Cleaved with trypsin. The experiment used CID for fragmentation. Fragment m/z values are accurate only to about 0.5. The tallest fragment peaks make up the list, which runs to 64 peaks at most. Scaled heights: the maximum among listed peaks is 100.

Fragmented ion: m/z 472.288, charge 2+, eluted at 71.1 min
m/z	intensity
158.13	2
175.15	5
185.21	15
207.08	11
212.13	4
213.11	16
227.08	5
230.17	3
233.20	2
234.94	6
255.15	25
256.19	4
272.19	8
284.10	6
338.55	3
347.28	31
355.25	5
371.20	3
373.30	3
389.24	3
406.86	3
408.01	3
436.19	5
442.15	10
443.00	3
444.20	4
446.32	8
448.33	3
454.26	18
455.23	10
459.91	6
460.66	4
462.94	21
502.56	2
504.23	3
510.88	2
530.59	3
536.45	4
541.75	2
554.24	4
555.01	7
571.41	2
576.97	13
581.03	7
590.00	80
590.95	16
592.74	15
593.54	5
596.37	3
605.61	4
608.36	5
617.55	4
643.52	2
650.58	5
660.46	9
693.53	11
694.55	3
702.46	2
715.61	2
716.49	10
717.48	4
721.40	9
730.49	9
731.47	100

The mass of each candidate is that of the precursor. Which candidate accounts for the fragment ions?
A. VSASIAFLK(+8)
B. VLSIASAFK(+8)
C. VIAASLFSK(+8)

C - VIAASLFSK(+8). Compare the matched b and y ions: 0 for A, 6 for B and 10 for C.

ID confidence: 0.98
Peak assignments: 389.24 = y3, 660.46 = y6, 731.47 = y7, 213.11 = b2, 284.10 = b3, 355.25 = b4, 442.15 = b5, 702.46 = b7, 371.20 = y3-H2O, 185.21 = a2, 443.00 = b5+i